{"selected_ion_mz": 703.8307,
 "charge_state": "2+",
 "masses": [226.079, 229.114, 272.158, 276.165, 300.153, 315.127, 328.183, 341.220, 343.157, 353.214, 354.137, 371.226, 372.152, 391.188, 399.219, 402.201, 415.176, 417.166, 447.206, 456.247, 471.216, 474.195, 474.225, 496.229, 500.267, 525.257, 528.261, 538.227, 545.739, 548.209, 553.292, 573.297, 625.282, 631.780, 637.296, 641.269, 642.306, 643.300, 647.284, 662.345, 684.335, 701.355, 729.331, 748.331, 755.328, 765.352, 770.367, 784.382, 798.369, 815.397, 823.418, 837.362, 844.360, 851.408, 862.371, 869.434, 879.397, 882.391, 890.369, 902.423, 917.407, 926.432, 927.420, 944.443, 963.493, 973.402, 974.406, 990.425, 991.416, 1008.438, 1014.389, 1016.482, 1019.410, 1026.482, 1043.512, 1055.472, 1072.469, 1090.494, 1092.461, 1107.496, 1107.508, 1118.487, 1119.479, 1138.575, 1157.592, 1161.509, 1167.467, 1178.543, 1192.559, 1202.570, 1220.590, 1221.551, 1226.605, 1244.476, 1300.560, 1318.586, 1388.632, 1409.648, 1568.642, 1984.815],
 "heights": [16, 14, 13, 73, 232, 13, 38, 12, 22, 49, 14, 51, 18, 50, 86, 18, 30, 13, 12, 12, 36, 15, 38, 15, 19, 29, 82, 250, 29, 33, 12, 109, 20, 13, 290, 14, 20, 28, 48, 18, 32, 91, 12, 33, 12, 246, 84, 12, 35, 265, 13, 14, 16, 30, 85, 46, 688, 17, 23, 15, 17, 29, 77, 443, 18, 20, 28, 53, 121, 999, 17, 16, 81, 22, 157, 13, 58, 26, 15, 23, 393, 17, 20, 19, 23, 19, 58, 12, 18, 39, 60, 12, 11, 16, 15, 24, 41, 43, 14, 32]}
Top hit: ADIVENQVM[Oxidation]DTR [99%]
PTMs: oxidation on M9; Theoretical neutral mass: 1405.6507 Da; Precursor error: -2.8 ppm; Share of listed intensity explained: 78%; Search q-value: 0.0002; Species: Mus musculus; Observed mass: 1405.647 Da
Ion assignments: 272.158 (a3), 276.165 (y2), 300.153 (b3), 328.183 (internal DIV), 343.157 (internal VEN), 354.137 (internal ENQ-18), 371.226 (a4), 372.152 (internal ENQ), 391.188 (y3), 399.219 (b4), 456.247 (internal IVEN), 471.216 (internal VENQ), 474.225 (y4-64), 500.267 (a5), 528.261 (b5), 538.227 (y4), 545.739 (y9-17^2), 573.297 (y5-64), 625.282 (b6-17), 637.296 (y5), 642.306 (b6), 701.355 (y6-64), 748.331 (y6-17), 765.352 (y6), 770.367 (b7), 815.397 (y7-64), 862.371 (y7-17), 869.434 (b8), 879.397 (y7), 944.443 (y8-64), 990.425 (y8-18), 991.416 (y8-17), 1008.438 (y8), 1043.512 (y9-64), 1107.508 (y9), 1202.570 (y10-18), 1220.590 (y10), 1318.586 (y11-17)

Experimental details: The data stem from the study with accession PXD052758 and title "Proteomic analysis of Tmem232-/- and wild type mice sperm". The sample was sourced from Mus musculus. Sample conditions: material: sperm from caudal epididymis; time: 8 weeks old; multiplexed genotypes: Tmem232 knockout and wild type. The proteins underwent trypsin digestion. The experiment used timsTOF Pro as its mass spectrometer. Fragment m/z values are singly charged equivalents where a charge could be assigned, and as recorded otherwise.